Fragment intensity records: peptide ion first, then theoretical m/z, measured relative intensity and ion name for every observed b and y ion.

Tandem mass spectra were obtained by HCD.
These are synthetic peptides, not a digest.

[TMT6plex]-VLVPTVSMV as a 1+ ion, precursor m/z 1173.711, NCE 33
329.239  27 <b1>
442.323  84 <b2>
541.391  100 <b3>
633.328  9 <y6>
638.444  1 <b4>
732.396  2 <y7>
739.492  9 <b5>
838.560  6 <b6>
925.592  5 <b7>
1056.632  1 <b8>

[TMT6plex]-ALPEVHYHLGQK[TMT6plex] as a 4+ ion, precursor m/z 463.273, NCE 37
252.671  1 <y2++>
301.207  41 <b1>
371.212  4 <y7+++>
376.276  53 <y1>
404.235  3 <y8+++>
406.253  12 <y5++>
414.291  100 <b2>
438.761  45 <b6++>
479.600  2 <y10+++>
487.785  8 <y6++>
504.334  20 <y2>
511.344  2 <b3>
520.292  19 <b7++>
556.314  13 <y7++>
561.356  81 <y3>
588.822  11 <b8++>
605.848  5 <y8++>
640.387  53 <b4>
645.364  1 <b9++>
670.370  1 <y9++>
673.875  2 <b10++>
674.440  28 <y4>
718.896  2 <y10++>
739.455  39 <b5>
811.499  16 <y5>
876.514  12 <b6>
974.562  5 <y6>
1039.577  8 <b7>

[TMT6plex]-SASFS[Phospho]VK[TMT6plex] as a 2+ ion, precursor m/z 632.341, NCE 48
317.202  81 <b1>
376.276  100 <y1>
388.239  39 <b2>
475.271  46 <b3>
475.344  16 <y2>
622.340  17 <b4>

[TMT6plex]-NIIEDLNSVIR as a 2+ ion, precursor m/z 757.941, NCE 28
175.119  39 <y1>
288.203  9 <y2>
344.213  35 <b1>
457.297  43 <b2>
474.303  7 <y4>
570.381  27 <b3>
588.346  3 <y5>
699.424  15 <b4>
701.430  100 <y6>
814.451  96 <b5>
816.457  16 <y7>
927.535  9 <b6>
945.500  21 <y8>
1041.578  8 <b7>
1058.584  27 <y9>
1128.610  6 <b8>
1171.668  18 <y10>
1227.678  11 <b9>
1340.762  12 <b10>

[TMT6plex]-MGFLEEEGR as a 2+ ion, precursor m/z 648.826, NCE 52
175.119  87 <y1>
232.140  100 <y2>
361.183  7 <y3>
361.211  30 <b1>
418.232  66 <b2>
490.226  10 <y4>
565.301  59 <b3>
619.268  2 <y5>
678.385  13 <b4>
732.352  2 <y6>
807.427  8 <b5>
936.470  3 <b6>

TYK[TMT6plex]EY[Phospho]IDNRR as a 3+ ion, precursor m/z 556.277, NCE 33
166.114  3 <y2++>
175.119  32 <y1>
223.135  100 <y3++>
265.118  5 <b2>
280.649  24 <y4++>
311.692  7 <b3++>
337.191  25 <y5++>
376.213  4 <b4++>
445.263  4 <y3>
458.705  10 <y6++>
497.728  5 <b5++>
622.376  9 <b3>
701.856  5 <y8++>
746.855  8 <b9++>
751.419  8 <b4>
994.448  5 <b5>
1222.559  7 <b7>

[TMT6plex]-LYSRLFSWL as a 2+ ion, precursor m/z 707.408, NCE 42
132.102  8 <y1>
318.181  24 <y2>
343.254  100 <b1>
375.229  86 <b4++>
405.213  4 <y3>
431.771  12 <b5++>
505.305  20 <b6++>
506.318  80 <b2>
548.821  25 <b7++>
593.350  33 <b3>
641.861  14 <b8++>
749.451  6 <b4>
821.467  12 <y6>
908.499  12 <y7>
1009.603  8 <b6>
1071.562  49 <y8>
1096.635  14 <b7>